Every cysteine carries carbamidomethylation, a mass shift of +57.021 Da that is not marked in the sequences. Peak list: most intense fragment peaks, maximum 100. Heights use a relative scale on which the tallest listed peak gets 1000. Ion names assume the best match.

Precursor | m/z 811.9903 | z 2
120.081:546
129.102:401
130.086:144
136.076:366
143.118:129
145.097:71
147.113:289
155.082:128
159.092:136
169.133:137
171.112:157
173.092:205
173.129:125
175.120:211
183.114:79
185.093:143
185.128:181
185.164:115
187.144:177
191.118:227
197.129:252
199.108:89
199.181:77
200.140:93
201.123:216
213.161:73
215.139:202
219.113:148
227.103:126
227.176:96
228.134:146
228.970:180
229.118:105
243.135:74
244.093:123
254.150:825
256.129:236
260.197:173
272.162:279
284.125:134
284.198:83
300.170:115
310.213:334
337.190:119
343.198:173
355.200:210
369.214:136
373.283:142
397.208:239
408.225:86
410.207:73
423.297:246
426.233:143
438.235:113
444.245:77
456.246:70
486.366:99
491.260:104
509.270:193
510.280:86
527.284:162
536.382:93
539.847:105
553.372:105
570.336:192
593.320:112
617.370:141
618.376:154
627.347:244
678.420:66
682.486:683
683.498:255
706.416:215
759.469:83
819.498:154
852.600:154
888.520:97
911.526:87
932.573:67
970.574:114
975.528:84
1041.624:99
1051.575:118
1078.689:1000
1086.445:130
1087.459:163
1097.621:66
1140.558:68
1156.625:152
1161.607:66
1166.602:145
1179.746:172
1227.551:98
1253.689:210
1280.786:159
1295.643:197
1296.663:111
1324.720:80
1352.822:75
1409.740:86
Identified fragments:
129.102	y1-H2O
130.086	y1-NH3
145.097	a2
147.113	y1
155.082	b2-H2O
173.092	b2
254.150	b3-H2O
260.197	y2
272.162	b3
284.125	PEG internal
310.213	IPV internal
343.198	b4
373.283	y3
397.208	PEGI internal
423.297	IPVI internal
426.233	b5-H2O
444.245	b5
486.366	y4
527.284	b6-H2O
536.382	PVIIL internal
539.847	y10^2
682.486	y6
852.600	y8
1078.689	y10
1179.746	y11
1280.786	y12
Candidate: ATVATTPEGIPVIILK (confident)
Mods: none
Chemical formula: C75H131N17O22
Calculated mass: 1621.9655 Da
Mass error: +0.4 ppm
Bonds covered: 11 of 15
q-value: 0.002
Peptide ends: one end was not made by the enzyme
Stretches of unproven order: A1-T2, P7-E8, G9-I10, P11-V12

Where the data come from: The enzyme used for digestion was trypsin. The measurements used Orbitrap Exploris 480 as the mass spectrometer and HCD for fragmentation.